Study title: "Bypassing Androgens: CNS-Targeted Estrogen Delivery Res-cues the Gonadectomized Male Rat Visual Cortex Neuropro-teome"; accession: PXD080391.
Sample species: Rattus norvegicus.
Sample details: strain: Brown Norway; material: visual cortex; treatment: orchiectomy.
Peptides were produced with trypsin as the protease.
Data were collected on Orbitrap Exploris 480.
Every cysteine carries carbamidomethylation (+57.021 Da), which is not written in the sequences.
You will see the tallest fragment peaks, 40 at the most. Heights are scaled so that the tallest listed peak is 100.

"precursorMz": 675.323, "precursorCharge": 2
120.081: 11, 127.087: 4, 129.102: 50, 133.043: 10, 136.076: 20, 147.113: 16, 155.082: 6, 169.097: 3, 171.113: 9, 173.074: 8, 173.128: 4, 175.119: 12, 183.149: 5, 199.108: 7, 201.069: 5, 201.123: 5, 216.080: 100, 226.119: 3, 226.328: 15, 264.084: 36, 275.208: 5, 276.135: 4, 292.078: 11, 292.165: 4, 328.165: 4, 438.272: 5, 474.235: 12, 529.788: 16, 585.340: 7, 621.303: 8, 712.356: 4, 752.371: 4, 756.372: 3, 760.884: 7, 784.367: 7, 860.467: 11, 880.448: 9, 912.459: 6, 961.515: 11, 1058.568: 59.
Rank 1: CMPTFQFYKK
Estimated confidence: very strong, 99%
Modifications: only the fixed ones
Monoisotopic mass: 1348.6308 Da
Explained intensity: 61%
Observed mass: 1348.631 Da
Assignments: y8 = 1058.568, y1-H2O = 129.102, a2 = 264.084, imm(Y) = 136.076, y1 = 147.113, y8++ = 529.788, int(PTFQ) = 474.235, imm(F) = 120.081, y6 = 860.467, y7 = 961.515, b2 = 292.078, a1 = 133.043, int(PT-CO) = 171.113, int(PTFQF) = 621.303, int(PTFQFY) = 784.367, y4 = 585.340, int(PT) = 199.108, y2 = 275.208, y3 = 438.272, int(FQ) = 276.135, int(YK) = 292.165